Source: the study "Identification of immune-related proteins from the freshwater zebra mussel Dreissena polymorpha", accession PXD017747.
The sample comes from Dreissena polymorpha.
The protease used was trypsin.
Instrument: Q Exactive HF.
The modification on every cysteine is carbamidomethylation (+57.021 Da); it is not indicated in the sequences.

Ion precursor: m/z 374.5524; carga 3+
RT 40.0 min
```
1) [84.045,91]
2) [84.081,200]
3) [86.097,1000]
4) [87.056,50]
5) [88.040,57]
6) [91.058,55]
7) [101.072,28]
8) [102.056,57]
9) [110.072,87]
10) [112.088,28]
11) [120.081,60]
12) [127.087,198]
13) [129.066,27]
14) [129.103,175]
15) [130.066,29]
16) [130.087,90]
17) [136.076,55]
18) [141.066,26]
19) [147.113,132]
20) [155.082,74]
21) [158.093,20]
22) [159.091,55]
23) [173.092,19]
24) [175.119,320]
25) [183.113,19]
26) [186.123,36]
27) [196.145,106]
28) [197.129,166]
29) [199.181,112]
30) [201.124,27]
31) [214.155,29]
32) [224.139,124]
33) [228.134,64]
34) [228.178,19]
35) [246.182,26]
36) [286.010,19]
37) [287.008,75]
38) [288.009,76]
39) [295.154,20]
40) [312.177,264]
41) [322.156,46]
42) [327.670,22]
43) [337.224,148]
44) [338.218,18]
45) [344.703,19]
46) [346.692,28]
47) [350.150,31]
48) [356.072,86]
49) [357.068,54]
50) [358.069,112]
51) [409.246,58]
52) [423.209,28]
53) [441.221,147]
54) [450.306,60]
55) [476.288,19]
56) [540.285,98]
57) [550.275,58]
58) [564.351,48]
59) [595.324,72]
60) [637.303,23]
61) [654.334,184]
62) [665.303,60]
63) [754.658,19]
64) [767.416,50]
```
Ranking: {"QLLLNVEHR": 0.99}
Elemental formula: C49H84N16O14
Theoretical neutral mass: 1120.6353 Da
Matched intensity: 53%
Source protein: Staphylococcal nuclease domain-containing protein 1 (DPMN_051193, A0A9D4CJC2)
Measured neutral mass: 1120.635 Da
Residues whose order the peaks leave open: Q1-L3
Peak assignments: imm E-H2O 84.045 | imm L/I 86.097 | imm N 87.056 | a1 101.072 | imm E 102.056 | imm H 110.072 | imm R-NH3 112.088 | y1-NH3 158.093 | y1 175.119 | a2 214.155 | b2-H2O 224.139 | internal LN 228.134 | y2-NH3 295.154 | y2 312.177 | y5 2+ 327.670 | b3-H2O 337.224 | y3-H2O 423.209 | y3 441.221 | b4-H2O 450.306 | y4 540.285 | b5-H2O 564.351 | y5-NH3 637.303 | y5 654.334 | y6 767.416